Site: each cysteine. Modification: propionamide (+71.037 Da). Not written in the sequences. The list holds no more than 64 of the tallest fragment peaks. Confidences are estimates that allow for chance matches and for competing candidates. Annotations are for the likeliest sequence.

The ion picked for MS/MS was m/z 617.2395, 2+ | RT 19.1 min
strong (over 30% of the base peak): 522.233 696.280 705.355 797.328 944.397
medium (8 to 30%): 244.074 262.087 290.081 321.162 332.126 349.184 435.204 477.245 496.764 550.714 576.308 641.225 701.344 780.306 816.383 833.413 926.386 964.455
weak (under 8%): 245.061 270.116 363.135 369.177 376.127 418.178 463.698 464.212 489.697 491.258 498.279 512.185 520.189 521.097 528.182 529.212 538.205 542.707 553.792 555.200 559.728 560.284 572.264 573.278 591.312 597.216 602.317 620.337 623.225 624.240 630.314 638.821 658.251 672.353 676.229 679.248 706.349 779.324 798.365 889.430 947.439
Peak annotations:
321.162: y(2)
435.204: y(3)
522.233: y(4)
696.280: y(5)
797.328: y(6)
944.397: y(7)
559.728: y(8) 2+
290.081: b(2)
538.205: b(4)
418.178: y(3)-NH3
679.248: y(5)-NH3
779.324: y(6)-H2O
780.306: y(6)-NH3
926.386: y(7)-H2O
463.698: y(7)-H2O 2+
550.714: y(8)-H2O 2+
520.189: b(4)-H2O
262.087: a(2)
363.135: internal-TCS
376.127: internal-CSN
597.216: internal-CFTC
Peptide call: DCFTCSNCK (confidence 99%)
Modifications: only the fixed ones
Formula: C48H76N14O18S3
Error: +1.6 ppm
Share of listed intensity explained: 55%
Cleavages seen: 7 of 8
Organism: Homo sapiens
Measured neutral mass: 1232.464 Da
Stretches of unproven order: C8-K9

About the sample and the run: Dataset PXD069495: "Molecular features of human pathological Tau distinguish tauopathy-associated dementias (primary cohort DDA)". Sample origin: Homo sapiens. The sample: material: cerebral cortex; clinical group: Alzheimer disease; extract: sarkosyl-insoluble fraction. Digestion was done with trypsin. The mass spectrometer was timsTOF Pro.